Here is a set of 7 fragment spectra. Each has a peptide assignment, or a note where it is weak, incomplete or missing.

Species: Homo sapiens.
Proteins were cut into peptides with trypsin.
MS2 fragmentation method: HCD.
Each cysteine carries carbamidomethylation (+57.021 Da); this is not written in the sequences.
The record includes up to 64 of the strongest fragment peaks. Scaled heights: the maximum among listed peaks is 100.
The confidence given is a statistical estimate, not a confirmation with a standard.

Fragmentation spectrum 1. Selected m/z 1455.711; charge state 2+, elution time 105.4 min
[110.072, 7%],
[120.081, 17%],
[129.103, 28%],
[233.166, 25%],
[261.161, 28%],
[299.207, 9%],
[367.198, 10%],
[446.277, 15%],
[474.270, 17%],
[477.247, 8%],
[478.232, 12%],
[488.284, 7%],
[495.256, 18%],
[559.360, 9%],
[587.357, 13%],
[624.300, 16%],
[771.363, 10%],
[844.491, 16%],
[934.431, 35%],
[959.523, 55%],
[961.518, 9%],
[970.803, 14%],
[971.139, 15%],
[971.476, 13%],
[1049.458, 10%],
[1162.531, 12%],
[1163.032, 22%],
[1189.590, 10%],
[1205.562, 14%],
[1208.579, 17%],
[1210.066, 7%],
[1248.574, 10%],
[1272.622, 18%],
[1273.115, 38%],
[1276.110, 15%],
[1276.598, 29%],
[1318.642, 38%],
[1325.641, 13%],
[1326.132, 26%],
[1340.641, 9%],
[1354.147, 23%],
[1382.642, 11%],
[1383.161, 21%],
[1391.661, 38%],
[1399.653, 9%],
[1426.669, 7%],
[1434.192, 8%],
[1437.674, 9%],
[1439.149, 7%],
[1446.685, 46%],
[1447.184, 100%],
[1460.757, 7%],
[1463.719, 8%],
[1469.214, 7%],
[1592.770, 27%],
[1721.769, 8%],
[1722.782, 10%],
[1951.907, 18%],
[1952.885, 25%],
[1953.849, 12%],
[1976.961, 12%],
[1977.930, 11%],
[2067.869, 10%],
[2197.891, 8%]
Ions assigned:
110.07 imm H
120.08 imm F
129.10 y1-H2O
233.17 a2
261.16 b2
299.21 GIK internal
367.20 y3
446.28 a5
474.27 b5
477.25 y4-H2O
478.23 y4-NH3
495.26 y4
559.36 a6
587.36 b6
624.30 y5
771.36 y6
844.49 b8
934.43 y7
959.52 b9
1049.46 y8
1162.53 y18(2+)
1163.03 y18(2+)+i
1189.59 b11
1205.56 y9
1208.58 b20(2+)
1210.07 y19-H2O(2+)
1272.62 b21(2+)
1273.12 b21(2+)+i
1276.11 y21(2+)
1318.64 b12
1325.64 y22(2+)
1326.13 y22(2+)+i
1354.15 b22(2+)
1382.64 b23(2+)
1437.67 b13-H2O
1446.69 p-H2O(2+)
1447.18 p-NH3(2+)
1592.77 b14
1951.91 y15
1976.96 b17
Peptide call: IFVGGIKEDTEEHHLRDYFEQYGK
Match confidence: almost certain, 99%
Chemical formula: C132H192N34O41

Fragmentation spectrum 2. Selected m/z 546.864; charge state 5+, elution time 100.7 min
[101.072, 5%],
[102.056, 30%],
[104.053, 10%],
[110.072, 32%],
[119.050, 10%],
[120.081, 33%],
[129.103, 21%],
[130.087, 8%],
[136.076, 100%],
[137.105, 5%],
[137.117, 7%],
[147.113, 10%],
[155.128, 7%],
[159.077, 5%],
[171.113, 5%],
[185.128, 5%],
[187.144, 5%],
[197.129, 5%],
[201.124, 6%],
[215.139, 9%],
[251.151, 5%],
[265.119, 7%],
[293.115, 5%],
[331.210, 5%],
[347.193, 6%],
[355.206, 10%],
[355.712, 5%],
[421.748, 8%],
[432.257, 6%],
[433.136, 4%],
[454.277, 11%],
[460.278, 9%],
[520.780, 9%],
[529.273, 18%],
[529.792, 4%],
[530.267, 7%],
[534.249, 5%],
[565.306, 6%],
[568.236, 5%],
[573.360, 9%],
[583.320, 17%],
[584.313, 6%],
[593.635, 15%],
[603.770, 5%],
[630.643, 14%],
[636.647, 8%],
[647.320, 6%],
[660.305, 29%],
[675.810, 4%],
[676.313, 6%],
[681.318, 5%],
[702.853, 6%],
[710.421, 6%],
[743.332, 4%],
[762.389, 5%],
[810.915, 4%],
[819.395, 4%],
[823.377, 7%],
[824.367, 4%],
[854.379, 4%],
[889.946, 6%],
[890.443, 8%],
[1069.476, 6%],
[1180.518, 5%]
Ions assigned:
102.06 imm E
104.05 imm M
110.07 imm H
129.10 y1-H2O
130.09 y1-NH3
136.08 imm Y
147.11 y1
159.08 SA internal
185.13 LA internal
251.15 HL internal
265.12 YE-CO internal
293.12 YE internal
347.19 y3
355.71 y6(2+)
433.14 EGDM internal
460.28 y4
573.36 y5
593.64 y15(3+)
636.65 y16(3+)
660.31 b6
710.42 y6
810.92 y13(2+)
889.95 y15(2+)
890.44 y15(2+)+i
Peptide call: KVEGDMYESANNRAEYYHLLAEK
Match confidence: highly likely, 90%
Chemical formula: C119H180N32O40S | Protein match: Histone acetyltransferase p300 (EP300, Q09472) | Location: 614-636

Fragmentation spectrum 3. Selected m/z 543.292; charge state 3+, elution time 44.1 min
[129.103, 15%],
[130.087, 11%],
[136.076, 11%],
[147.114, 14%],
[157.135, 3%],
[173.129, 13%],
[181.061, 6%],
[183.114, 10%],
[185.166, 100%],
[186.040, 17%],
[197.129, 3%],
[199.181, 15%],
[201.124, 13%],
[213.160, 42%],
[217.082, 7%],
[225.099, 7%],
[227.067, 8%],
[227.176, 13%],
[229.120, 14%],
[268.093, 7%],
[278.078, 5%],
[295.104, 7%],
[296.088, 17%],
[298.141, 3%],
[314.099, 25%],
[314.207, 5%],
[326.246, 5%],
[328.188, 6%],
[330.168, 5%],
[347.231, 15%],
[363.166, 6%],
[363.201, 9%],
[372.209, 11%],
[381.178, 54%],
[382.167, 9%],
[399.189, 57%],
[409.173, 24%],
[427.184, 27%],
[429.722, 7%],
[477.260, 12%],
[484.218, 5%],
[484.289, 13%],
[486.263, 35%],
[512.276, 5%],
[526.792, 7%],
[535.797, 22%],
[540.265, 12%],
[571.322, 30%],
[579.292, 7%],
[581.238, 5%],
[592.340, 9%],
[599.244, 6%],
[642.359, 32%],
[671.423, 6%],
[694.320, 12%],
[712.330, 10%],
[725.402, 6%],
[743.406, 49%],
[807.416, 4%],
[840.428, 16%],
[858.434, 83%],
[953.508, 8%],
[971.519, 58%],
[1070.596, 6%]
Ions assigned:
129.10 y1-H2O
130.09 y1-NH3
147.11 y1
173.13 SL-CO internal
183.11 SL-H2O internal
185.17 LV-CO internal
199.18 LL-CO internal
201.12 SL internal
213.16 LV internal
217.08 a2
225.10 SH internal
227.07 b2-H2O
227.18 LL internal
229.12 LD internal
314.10 b3-H2O
314.21 SLL internal
326.25 LLV internal
328.19 VLD internal
330.17 LDT internal
347.23 y3
363.20 y7-H2O(2+)
372.21 y7(2+)
427.18 b4-H2O
429.72 y8(2+)
477.26 y9-H2O(2+)
484.29 y4
486.26 y9(2+)
526.79 y10-H2O(2+)
535.80 y10(2+)
540.27 b5-H2O
571.32 y5
592.34 y11(2+)
642.36 y6
725.40 y7-H2O
743.41 y7
840.43 y8-H2O
858.43 y8
953.51 y9-H2O
971.52 y9
1070.60 y10
Peptide call: EN[Deamidated]SLLVLDTASHSIK
Match confidence: almost certain, 99%
Chemical formula: C70H118N18O26 | Protein match: E3 ubiquitin-protein ligase NHLRC1 (NHLRC1, Q6VVB1) | Location: 374-388

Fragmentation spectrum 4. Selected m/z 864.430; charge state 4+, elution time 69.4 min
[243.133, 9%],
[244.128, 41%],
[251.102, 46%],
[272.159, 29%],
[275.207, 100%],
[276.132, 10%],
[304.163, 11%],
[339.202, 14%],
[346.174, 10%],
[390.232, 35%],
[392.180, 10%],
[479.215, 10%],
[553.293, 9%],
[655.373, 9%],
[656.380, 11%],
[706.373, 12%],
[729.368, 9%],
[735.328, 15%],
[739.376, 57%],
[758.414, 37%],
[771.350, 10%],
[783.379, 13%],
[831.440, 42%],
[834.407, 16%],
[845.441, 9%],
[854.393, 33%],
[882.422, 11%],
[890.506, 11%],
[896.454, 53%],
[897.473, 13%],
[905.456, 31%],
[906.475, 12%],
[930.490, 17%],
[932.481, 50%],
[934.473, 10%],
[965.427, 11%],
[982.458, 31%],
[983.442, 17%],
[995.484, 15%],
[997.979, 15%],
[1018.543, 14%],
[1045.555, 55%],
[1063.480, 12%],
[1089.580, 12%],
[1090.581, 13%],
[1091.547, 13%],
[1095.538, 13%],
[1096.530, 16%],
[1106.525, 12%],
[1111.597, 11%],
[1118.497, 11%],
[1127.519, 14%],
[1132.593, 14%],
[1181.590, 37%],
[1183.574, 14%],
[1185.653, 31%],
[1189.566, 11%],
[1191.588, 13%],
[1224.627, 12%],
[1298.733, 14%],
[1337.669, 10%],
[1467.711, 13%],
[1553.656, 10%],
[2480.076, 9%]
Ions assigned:
272.16 b3
275.21 y2
390.23 y3
392.18 YLD internal
479.22 SYLD internal
553.29 y4
739.38 y5
854.39 y6
890.51 b8
965.43 y7-H2O
983.44 y7
997.98 y16(2+)
1018.54 b9
1089.58 b10
1090.58 b10+i
1096.53 y8
1118.50 y18-NH3(2+)
1183.57 y19(2+)
1185.65 b11-NH3
1224.63 y9
1467.71 y11
Peptide call: LASYLDKVQALEEANNDLENKIQ[Deamidated]DWYDKK
Match confidence: more likely than not, 70%
Alternative assignments: LASYLDKVQALEEANNDLEN[Deamidated]KIQDWYDKK - less likely, 15%; LASYLDKVQALEEANN[Deamidated]DLENKIQDWYDKK - less likely, 5%; LASYLDKVQALEEAN[Deamidated]NDLENKIQDWYDKK - less likely, 5%
Protein match: Keratin, type I cytoskeletal 9 (KRT9, P35527) | Location: 164-192

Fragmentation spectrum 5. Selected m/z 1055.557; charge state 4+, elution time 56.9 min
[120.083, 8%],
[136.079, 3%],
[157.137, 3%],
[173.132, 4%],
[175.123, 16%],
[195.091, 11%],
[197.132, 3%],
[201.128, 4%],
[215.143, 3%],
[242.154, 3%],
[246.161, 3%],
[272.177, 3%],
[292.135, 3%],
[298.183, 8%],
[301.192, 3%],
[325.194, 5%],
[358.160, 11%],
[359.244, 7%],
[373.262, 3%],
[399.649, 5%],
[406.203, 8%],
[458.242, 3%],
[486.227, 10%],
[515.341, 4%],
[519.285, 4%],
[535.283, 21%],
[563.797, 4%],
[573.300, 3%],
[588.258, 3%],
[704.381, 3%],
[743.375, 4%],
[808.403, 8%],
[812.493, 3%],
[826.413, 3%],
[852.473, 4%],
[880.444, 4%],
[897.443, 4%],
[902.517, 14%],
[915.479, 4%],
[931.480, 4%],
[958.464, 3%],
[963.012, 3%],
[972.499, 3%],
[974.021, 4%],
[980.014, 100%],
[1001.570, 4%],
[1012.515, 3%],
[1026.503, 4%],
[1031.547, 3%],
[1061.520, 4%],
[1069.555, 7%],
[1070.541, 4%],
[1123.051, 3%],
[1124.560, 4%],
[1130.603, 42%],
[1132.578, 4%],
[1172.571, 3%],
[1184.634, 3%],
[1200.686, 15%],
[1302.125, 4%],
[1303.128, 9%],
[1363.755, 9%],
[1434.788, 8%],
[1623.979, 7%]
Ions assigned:
120.08 imm F
136.08 imm Y
519.29 y5
915.48 y27(3+)
1001.57 y10
Peptide call: [Carbamyl]-IQKLLQDFFNGKELNKSINPDEAVAYGAAVQAAILSGDK
Match confidence: about even, 55%

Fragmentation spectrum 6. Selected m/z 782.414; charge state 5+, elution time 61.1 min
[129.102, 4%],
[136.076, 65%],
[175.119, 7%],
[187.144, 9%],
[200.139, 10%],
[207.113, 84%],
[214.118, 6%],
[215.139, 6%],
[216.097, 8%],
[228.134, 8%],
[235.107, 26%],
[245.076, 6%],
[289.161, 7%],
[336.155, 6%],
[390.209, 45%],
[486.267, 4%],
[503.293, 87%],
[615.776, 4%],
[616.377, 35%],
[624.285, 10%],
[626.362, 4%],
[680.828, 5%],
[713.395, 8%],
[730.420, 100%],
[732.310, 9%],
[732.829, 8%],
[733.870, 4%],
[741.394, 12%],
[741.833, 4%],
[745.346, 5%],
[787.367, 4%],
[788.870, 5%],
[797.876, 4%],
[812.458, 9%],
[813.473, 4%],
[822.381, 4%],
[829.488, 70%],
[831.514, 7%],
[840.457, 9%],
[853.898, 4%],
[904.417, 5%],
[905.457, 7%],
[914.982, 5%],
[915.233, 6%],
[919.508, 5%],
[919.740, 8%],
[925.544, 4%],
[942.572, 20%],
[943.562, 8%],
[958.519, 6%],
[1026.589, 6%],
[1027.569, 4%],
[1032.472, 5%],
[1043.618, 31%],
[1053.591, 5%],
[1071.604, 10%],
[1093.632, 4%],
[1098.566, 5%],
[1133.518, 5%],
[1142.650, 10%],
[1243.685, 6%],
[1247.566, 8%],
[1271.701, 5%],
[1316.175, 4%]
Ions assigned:
136.08 imm Y
175.12 y1
187.14 TI-CO internal
200.14 LN-CO internal
207.11 a2
214.12 VN internal
215.14 TI internal
216.10 TN internal
228.13 LN internal
235.11 b2
245.08 DE internal
289.16 y2
336.16 b3
390.21 y3
486.27 y4-NH3
503.29 y4
616.38 y5
713.40 y6-NH3
730.42 y6
732.83 b13-NH3(2+)
788.87 b14-H2O(2+)
797.88 b14(2+)
812.46 y7-NH3
829.49 y7
904.42 b16-NH3(2+)
925.54 y8-NH3
942.57 y8
1026.59 y9-NH3
1043.62 y9
Peptide call: AYTNFDAERDALNIETAIKTKGVDEVTIVNILTNR
Match confidence: highly likely, 90%
Chemical formula: C170H279N47O58 | Protein match: Annexin A2 (ANXA2, P07355) | Location: 29-63

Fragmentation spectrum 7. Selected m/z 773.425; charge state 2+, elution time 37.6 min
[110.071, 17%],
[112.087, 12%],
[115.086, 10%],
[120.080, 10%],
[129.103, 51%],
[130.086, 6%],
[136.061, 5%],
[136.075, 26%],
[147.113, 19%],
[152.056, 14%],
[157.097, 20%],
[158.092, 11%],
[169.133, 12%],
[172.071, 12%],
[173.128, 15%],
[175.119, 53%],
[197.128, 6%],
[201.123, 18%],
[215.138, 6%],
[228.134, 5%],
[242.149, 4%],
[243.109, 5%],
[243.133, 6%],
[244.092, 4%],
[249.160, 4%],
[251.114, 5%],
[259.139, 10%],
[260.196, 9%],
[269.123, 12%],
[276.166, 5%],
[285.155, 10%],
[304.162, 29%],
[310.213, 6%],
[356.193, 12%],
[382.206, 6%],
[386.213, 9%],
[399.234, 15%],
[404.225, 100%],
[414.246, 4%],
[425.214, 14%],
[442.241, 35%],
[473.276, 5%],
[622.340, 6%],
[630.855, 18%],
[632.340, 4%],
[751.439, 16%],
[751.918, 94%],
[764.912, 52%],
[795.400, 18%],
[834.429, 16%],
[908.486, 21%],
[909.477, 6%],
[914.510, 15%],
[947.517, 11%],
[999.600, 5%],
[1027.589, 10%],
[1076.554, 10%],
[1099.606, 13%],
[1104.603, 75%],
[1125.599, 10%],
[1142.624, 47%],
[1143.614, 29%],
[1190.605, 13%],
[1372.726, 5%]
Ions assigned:
112.09 imm R-NH3
129.10 a1
136.08 imm Y
157.10 b1
158.09 y1-NH3
169.13 PV-CO internal
175.12 y1
197.13 PV internal
244.09 DQ internal
259.14 y2-NH3
276.17 y2
310.21 PVI internal
386.21 y3-H2O
404.23 y3
414.25 a3
425.21 b3-NH3
442.24 b3
473.28 PVIY internal
622.34 y10-NH3(2+)
630.86 y10(2+)
632.34 y5
751.44 b6
764.91 p-NH3(2+)
795.40 y6
908.49 y7
914.51 b7
999.60 a8
1027.59 b8
1104.60 y9
1125.60 b9-NH3
1142.62 b9
1372.73 y11-NH3
Peptide call: [Carbamyl]-LERPVIYIDQTR
Match confidence: almost certain, 99%
Chemical formula: C68H112N20O21 | Protein match: Amine oxidase [flavin-containing] B (MAOB, P27338) | Location: 231-242